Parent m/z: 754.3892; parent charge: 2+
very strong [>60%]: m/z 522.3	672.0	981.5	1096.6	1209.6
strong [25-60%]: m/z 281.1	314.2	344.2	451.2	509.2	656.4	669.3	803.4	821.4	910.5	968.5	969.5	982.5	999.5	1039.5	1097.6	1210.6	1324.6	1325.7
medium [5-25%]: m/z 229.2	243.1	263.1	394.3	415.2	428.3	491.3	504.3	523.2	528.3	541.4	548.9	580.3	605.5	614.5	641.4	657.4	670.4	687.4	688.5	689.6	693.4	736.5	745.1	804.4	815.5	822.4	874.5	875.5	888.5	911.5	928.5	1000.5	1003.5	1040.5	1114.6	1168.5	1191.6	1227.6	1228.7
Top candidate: EPLEAFKLADLDF
Posterior probability: 99%
Mods: none
Molecular formula: C71H106N14O22
Precursor error: +2.1 ppm
Matched intensity: 75%
Cleavages seen: 11 of 12
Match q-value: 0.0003
Observed mass: 1506.764 Da
Cleavage: one end was not made by the enzyme
Residues whose order the peaks leave open: E1-P2
Matched peaks: y2+ at 281.1; y3+ at 394.3; y4+ at 509.2; y5+ at 580.3; y6+ at 693.4; y7+ at 821.4; y8+ at 968.5; y9+ at 1039.5; y10+ at 1168.5; y11++ at 641.4; b6+ at 687.4; b7+ at 815.5; b8+ at 928.5; b9+ at 999.5; b10+ at 1114.6; b11+ at 1227.6; b11++ at 614.5; b12++ at 672.0; y2-H2O+ at 263.1; b4-H2O+ at 451.2; b5-H2O+ at 522.3; b6-H2O+ at 669.3; b8-H2O+ at 910.5; b9-H2O+ at 981.5; b10-H2O+ at 1096.6; b11-H2O+ at 1209.6; b12-H2O+ at 1324.6; b5-H2O+ iso1 at 523.2; b6-H2O+ iso1 at 670.4; y7+ iso1 at 822.4; y8+ iso1 at 969.5; b9-H2O+ iso1 at 982.5; b9+ iso1 at 1000.5; y9+ iso1 at 1040.5; b10-H2O+ iso1 at 1097.6; b11-H2O+ iso1 at 1210.6; b11+ iso1 at 1228.7

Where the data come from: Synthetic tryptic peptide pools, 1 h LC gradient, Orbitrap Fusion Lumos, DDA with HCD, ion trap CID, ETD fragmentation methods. Sample details: run type: standard; material: synthetic tryptic peptide pool. Fragmentation was carried out by CID. Expect fragment mass errors of up to 0.5 m/z. The peptides are synthetic standards.